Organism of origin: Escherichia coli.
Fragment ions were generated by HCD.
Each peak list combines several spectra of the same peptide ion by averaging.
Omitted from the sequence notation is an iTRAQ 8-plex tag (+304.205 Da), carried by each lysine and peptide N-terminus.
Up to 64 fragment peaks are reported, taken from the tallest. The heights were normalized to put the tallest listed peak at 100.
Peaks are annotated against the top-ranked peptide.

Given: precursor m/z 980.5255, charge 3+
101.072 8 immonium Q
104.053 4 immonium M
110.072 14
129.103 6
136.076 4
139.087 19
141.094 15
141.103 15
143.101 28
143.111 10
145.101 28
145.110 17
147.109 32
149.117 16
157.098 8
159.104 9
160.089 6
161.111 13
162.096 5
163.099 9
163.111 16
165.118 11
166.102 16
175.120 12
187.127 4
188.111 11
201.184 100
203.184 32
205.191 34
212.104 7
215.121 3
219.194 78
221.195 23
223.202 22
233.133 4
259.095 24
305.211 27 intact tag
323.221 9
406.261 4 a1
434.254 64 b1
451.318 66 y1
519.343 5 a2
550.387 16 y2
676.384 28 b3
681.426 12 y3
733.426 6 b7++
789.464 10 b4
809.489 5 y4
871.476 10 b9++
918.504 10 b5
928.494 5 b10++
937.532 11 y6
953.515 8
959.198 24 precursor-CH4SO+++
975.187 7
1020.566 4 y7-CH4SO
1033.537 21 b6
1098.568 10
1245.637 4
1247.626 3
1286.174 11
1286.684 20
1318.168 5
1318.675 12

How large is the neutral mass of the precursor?
The neutral mass is 2938.555 Da, from (m/z − 1.00728) × 3.

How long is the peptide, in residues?
17 residues.

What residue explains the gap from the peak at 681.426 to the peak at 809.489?
Between the peaks lies a gap of 128.063, matching glutamine (Q), for which the residue mass is 128.059.

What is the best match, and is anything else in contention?
EIELEDKFENM[Oxidation]GAQMVK
Confidence in the match: near certain, 99%